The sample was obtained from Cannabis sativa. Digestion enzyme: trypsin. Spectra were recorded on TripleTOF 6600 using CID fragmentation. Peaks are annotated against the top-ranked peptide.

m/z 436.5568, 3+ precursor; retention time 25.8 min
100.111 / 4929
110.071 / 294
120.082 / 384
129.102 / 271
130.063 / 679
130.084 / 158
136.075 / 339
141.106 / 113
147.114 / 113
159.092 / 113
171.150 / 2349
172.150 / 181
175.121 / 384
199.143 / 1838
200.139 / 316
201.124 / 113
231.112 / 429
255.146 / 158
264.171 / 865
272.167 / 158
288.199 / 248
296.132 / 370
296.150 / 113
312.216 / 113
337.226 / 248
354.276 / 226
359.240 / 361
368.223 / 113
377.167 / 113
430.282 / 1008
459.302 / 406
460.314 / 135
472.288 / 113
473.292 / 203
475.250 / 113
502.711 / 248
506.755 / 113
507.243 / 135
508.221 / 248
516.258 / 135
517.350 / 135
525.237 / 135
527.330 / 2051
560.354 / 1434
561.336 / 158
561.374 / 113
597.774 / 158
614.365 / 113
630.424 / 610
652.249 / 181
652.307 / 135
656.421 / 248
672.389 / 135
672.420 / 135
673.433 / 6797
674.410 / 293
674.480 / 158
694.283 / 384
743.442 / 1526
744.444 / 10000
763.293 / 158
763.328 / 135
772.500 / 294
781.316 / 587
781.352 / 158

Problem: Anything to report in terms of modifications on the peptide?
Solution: Modifications to report: none.

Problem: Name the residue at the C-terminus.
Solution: Residue: arginine (R).

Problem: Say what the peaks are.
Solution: 175.12 = y_1 +R, 288.20 = y_2 +I, 359.24 = y_3 +A, 430.28 = y_4 +A, 527.33 = y_5 +P, 264.17 = y_5 2+, 614.37 = y_6 +S, 506.76 = y_9 2+ +PDW, 296.13 = b_3 +SAH, 508.22 = b_5 +PD, 694.28 = b_6 +W, 781.32 = b_7 +S, 763.33 = b_7-H2O, 110.07 = Imm-H, 159.09 = Imm-W

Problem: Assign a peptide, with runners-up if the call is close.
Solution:
1. SAHPDWSPAAIR (confidence 0.99)

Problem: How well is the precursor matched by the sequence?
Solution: m/z (calc) = 436.5546; error = +5.1 ppm.

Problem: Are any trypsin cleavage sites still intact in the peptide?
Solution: No missed sites.

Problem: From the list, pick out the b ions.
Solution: b3, b5, b6 and b7.

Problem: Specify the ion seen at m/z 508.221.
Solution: At m/z 508.221: b_5, corresponding to the first 5 residues (SAHPD), charge 1+.